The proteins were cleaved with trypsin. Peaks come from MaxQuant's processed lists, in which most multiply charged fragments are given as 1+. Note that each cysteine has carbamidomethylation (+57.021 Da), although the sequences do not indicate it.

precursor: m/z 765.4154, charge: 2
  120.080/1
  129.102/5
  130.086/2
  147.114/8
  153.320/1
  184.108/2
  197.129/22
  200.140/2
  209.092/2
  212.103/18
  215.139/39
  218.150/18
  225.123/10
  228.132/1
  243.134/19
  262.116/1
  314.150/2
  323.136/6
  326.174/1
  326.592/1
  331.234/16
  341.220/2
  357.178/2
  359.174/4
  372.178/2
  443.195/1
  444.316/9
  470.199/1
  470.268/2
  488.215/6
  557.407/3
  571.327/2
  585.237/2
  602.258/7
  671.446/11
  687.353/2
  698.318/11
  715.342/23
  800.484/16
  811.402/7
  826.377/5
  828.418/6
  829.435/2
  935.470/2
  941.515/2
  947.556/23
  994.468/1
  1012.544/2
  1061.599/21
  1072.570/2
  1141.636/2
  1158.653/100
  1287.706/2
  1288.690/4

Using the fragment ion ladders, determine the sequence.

With a charge of 2+, the precursor at m/z 765.4154 amounts to 1528.816 Da as a neutral molecule.

Starting from water plus a proton (19.018), the y series reads from the C-terminus:
y1 147.114: +128.096 = K
y2 218.150: +71.036 = A
y3 331.234: +113.084 = L/I
y4 444.316: +113.082 = L/I
y5 557.407: +113.091 = L/I
y6 671.446: +114.039 = N
y7 800.484: +129.038 = E
y8 947.556: +147.072 = F
y9 1061.599: +114.043 = N
y10 1158.653: +97.054 = P
y11 1287.706: +129.053 = E
Remaining mass between the last y ion and MH+: 242.12 = possibly E + L/I, or N + Q

b series, read from the N-terminus, starting from a proton (1.007):
b2 243.134: +242.127 = possibly E + L/I, or K + N
b3 372.178: +129.044 = E

Sequence with mass gaps: {242.127}EPNFENLLLAK. Each L may be isoleucine.

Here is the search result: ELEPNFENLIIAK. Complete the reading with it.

EL weighs 242.127, for the gap of 242.127.
Whole peptide: calculated 1528.814 Da, measured 1528.816.

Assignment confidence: secure
Matched peaks: y1 at 147.114, y2 at 218.150, y3 at 331.234, y4 at 444.316, y5 at 557.407, y6 at 671.446, y7 at 800.484, y8 at 947.556, y9 at 1061.599, y10 at 1158.653, y11 at 1287.706, b2 at 243.134, b3 at 372.178, y1-18 at 129.102, y1-17 at 130.086, y2-18 at 200.140, y10-17 at 1141.636, b2-18 at 225.123, a2 at 215.139, int PN-28 at 184.108, int PN at 212.103, int NF at 262.116, int NLI at 341.220, int ENL at 357.178, int PNF at 359.174, int EPNF at 488.215, int PNFEN at 602.258, int PNFENL at 715.342, immonium F at 120.080